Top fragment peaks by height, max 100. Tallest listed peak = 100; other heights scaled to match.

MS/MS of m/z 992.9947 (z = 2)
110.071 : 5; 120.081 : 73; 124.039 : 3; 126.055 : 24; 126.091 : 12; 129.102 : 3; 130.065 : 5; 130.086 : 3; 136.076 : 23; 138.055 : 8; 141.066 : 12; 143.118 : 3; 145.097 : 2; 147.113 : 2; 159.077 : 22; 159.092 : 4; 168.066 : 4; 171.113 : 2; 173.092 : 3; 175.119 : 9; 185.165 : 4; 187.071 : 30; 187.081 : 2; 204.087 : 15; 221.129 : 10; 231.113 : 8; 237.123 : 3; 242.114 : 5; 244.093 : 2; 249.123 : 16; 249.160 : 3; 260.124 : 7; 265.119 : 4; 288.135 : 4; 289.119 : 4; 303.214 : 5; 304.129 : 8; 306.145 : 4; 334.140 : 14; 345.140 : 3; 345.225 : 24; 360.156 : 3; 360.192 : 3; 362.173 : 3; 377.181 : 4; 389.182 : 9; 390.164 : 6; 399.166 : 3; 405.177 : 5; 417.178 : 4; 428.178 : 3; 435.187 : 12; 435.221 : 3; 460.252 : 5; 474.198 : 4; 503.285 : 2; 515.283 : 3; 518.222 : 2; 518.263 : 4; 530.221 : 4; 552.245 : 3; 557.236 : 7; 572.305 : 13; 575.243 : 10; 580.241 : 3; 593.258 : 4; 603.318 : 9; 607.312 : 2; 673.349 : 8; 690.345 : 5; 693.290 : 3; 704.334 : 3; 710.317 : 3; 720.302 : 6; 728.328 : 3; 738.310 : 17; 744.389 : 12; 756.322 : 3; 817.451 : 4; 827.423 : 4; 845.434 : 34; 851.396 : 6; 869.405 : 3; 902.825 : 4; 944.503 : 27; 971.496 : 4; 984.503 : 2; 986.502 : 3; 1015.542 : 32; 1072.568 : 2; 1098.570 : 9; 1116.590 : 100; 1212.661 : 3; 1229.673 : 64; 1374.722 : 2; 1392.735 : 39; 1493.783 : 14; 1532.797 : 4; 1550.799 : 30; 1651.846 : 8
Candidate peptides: {"GEFTGTYITAVTATS[-18.0106]NEIK": 0.80, "another sequence or form": 0.20}
Identified fragments:
120.081: F immonium
129.102: y1-H2O
130.086: y1-NH3
136.076: Y immonium
143.118: internal-AV-CO
145.097: internal-TA-CO
147.113: y1
159.077: a2
171.113: internal-AV
173.092: internal-TA
187.071: b2
221.129: internal-FT-CO
231.113: internal-FT-H2O
237.123: internal-TY-CO
242.114: internal-ATS[-18.0106]
244.093: internal-NE
249.123: internal-FT
260.124: internal-TGT
265.119: internal-TY
306.145: a3
334.140: b3
417.178: b4-H2O
435.187: b4
435.221: internal-GTYI
474.198: b5-H2O
503.285: y4
572.305: y5
575.243: b6-H2O
593.258: b6
673.349: y6
728.328: a7
738.310: b7-H2O
744.389: y7
756.322: b7
827.423: y8-H2O
845.434: y8
851.396: b8-H2O
869.405: b8
944.503: y9
1015.542: y10
1098.570: y11-H2O
1116.590: y11
1229.673: y12
1374.722: y13-H2O
1392.735: y13
1493.783: y14
1532.797: y15-H2O
1550.799: y15
1651.846: y16

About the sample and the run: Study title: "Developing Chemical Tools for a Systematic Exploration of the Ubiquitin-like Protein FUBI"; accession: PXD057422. Species of origin: Homo sapiens. Conditions of this sample: strain: HEK293T; material: cell lysate pulldown; extract: neutravidin affinity pulldown. Proteolysis: trypsin. For these measurements the instrument was Orbitrap Exploris 480. Fragment m/z values are singly charged equivalents where a charge could be assigned, and as recorded otherwise.